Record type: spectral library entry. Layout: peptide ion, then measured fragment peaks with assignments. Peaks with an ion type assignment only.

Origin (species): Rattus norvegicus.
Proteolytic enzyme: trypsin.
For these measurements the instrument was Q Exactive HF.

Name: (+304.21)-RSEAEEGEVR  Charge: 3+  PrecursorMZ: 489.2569
1465.756 ... 100 precursor+
274.187 ... 34 y2+
596.792 ... 34 b8++
175.119 ... 18 y1+
1005.452 ... 13 y9+
460.251 ... 11 y4+
532.271 ... 10 b7++
660.363 ... 10 b3-NH3+
589.293 ... 10 y5+
531.323 ... 8 b2-NH3+
718.336 ... 8 y6+
257.161 ... 8 y2-NH3+
Confidence: 99%

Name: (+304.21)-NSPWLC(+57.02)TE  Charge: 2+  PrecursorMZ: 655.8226
506.289 ... 100 b2+
789.421 ... 83 b4+
249.108 ... 40 y2+
761.427 ... 35 a4+
419.257 ... 30 b1+
305.214 ... 30 whole tag
148.060 ... 24 y1+
488.279 ... 23 b2-H2O+
902.505 ... 21 b5+
603.342 ... 17 b3+
409.139 ... 17 y3+
231.097 ... 16 y2-H2O+
585.331 ... 15 b3-H2O+
159.092 ... 14 imm(W)
Confidence: 99%